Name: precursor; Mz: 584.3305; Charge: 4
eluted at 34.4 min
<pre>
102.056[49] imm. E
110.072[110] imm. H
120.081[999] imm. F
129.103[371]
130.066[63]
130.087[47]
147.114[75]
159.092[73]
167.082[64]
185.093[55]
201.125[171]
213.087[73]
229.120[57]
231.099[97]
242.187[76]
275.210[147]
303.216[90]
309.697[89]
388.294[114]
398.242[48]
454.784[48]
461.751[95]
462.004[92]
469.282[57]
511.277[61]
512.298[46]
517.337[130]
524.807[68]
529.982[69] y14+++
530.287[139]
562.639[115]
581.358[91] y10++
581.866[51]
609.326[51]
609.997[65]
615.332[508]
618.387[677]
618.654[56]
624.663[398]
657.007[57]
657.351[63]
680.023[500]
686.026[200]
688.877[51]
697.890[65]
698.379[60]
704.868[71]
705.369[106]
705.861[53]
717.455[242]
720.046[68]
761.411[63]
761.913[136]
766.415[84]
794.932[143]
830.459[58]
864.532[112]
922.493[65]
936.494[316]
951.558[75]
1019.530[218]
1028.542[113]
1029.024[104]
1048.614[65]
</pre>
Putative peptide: AGGFIAETPTDIPVILREKLGH
Reliability: 60%
Also possible: something unlisted (40%)

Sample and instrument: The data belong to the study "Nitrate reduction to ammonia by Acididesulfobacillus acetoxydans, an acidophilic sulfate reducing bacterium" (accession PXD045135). Sample from Acididesulfobacillus acetoxydans. Sample details: strain: DSM 29876; material: cells; medium: anoxic basal medium with glycerol and yeast extract; time: mid-exponential phase; treatment: sulfate as electron acceptor (20 mM sulfate). Proteolysis was carried out with trypsin. Mass spectrometer Orbitrap Exploris 480, fragmentation HCD.